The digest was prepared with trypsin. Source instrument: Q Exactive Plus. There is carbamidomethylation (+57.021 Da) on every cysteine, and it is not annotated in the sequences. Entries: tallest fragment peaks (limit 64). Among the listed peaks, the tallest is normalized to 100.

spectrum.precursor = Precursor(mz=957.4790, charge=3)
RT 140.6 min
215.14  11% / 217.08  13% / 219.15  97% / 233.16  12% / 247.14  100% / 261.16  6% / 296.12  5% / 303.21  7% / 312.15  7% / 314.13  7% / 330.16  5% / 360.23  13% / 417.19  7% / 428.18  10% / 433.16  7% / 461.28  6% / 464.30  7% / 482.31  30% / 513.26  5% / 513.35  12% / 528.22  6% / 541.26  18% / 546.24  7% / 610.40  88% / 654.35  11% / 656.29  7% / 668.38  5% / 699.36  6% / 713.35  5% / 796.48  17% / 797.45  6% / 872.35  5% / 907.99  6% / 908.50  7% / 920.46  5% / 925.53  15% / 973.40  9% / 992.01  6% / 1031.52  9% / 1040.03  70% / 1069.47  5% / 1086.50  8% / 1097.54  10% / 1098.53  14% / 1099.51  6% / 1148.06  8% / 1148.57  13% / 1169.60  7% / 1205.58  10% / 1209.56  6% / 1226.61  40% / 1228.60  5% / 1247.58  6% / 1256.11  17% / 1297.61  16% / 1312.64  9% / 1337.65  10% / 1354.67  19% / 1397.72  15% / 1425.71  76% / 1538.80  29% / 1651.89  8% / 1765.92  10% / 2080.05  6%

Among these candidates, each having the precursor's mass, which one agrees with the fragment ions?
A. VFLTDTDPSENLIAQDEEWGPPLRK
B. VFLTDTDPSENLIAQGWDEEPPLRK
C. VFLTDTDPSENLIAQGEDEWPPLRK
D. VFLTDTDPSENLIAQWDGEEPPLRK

C.

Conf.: 99%
Annotated peaks: 247.14 is b2+, 219.15 is a2+, 610.40 is y5+, 1425.71 is y12+, 1040.03 is y18++, 1226.61 is y10+, 1538.80 is y13+, 1354.67 is y11+, 541.26 is int PSENL, 1256.11 is y22++, 796.48 is y6+, 925.53 is y7+, 1148.57 is y20++ M+1, 217.08 is int TD, 360.23 is b3+, 513.35 is y4+, 233.16 is int FL-CO, 654.35 is int PSENLI, 215.14 is int LT, 1765.92 is y15+, 428.18 is int PSEN, 1337.65 is y11-NH3+, 1097.54 is y19++, 1205.58 is y21++, 1312.64 is y23++, 1031.52 is y18-NH3++, 1148.06 is y20++, 1651.89 is y14+, 464.30 is int PPLR, 433.16 is int TDTD, 312.15 is int LTD-H2O, 303.21 is y2+, 908.50 is y7-NH3+, 1169.60 is y9+, 261.16 is int FL, 461.28 is b4+, 1247.58 is y22-NH3++, 330.16 is int LTD, 713.35 is y12++